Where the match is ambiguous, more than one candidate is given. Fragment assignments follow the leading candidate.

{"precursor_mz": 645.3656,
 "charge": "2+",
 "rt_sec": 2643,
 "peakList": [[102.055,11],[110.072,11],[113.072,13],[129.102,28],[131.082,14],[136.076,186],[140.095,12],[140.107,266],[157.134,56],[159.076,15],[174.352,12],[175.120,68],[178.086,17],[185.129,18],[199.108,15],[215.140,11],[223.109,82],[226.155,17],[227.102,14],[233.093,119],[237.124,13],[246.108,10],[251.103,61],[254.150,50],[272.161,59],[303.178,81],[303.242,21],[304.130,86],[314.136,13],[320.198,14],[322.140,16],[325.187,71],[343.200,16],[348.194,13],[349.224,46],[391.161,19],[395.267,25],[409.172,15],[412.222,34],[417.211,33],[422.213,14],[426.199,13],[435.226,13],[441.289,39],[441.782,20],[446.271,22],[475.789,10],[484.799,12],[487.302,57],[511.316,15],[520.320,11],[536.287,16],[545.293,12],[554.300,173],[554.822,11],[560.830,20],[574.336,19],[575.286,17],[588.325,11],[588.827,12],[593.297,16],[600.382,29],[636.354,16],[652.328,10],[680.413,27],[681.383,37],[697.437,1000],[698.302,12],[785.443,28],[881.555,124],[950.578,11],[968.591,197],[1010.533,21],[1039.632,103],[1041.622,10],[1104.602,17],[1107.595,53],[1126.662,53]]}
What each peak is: y1 = 175.120, y3 = 303.178, y4 = 487.302, y5 = 600.382, y6 = 697.437, y6²⁺ = 349.224, y7 = 881.555, y8 = 968.591, y8²⁺ = 484.799, y9 = 1039.632, y9²⁺ = 520.320, y10 = 1126.662, b2 = 251.103, b3 = 322.140, b4 = 409.172, b5 = 593.297, y6-NH3 = 680.413, y8-H2O = 950.578, y8-H2O²⁺ = 475.789, y9-H2O²⁺ = 511.316, y10-H2O²⁺ = 554.822, b2-H2O = 233.093, b3-H2O = 304.130, b4-H2O = 391.161, b5-H2O = 575.286, a2 = 223.109, precursor-H2O²⁺ = 636.354, int SA-CO = 131.082, int SA = 159.076, int SAS = 246.108, int SK[Propionyl]-H2O = 254.150, int SK[Propionyl] = 272.161, int ASK[Propionyl]-H2O = 325.187, int ASK[Propionyl] = 343.200, int K[Propionyl]PL = 395.267, immonium Y = 136.076
First choice: YSASK[Propionyl]PLK[Propionyl]GAR
Est. probability: 0.90
Modified residues: propionylation on K5 and propionylation on K8 | Elemental formula: C58H96N16O17 | Calculated monoisotopic mass: 1288.7139 Da | Error: +2.1 ppm | Backbone bonds with an ion: 9 of 10 | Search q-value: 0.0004 | Source protein: Adenosylhomocysteinase (AHCY, P23526) | Precursor neutral mass: 1288.717 Da | Order not fixed by the main ion series: G9-A10

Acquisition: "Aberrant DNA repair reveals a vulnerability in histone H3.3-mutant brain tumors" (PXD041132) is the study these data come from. The origin of the sample is Homo sapiens. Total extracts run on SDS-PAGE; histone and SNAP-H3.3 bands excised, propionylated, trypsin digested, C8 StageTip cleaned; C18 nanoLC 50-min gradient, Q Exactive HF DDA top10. The enzyme used for digestion was trypsin. The fragmentation method was HCD, and the measurements were made on Q Exactive HF.